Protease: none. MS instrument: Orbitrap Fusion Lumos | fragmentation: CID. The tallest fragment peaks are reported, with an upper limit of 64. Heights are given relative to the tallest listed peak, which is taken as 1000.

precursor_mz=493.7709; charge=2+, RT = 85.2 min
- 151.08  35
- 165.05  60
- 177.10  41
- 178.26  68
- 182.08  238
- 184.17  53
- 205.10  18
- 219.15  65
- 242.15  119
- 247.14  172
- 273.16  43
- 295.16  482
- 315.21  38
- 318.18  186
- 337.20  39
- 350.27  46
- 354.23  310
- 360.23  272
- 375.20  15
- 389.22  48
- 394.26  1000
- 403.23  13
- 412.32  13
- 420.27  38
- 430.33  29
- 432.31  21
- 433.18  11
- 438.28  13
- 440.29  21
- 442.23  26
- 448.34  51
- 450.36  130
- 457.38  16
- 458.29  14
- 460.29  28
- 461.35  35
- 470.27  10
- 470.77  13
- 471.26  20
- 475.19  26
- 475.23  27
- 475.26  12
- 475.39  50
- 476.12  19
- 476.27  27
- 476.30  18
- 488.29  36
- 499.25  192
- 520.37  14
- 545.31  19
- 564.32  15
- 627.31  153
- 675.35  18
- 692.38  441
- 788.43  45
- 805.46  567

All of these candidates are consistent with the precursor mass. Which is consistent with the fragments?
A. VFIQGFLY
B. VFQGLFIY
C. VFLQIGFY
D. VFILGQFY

VFIQGFLY, option A. b and y ions with a match: 11 for A, 8 for B, 7 for C and 5 for D.

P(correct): 0.99
Fragment matches: 177.10 = int GF-28; 182.08 = y1; 205.10 = int GF; 219.15 = a2; 242.15 = int IQ; 247.14 = b2; 295.16 = y2; 318.18 = int GFL; 360.23 = b3; 389.22 = int FIQ; 442.23 = y3; 460.29 = a4; 470.27 = b4-18; 471.26 = b4-17; 488.29 = b4; 499.25 = y4; 545.31 = b5; 627.31 = y5; 675.35 = b6-17; 692.38 = b6; 788.43 = b7-17; 805.46 = b7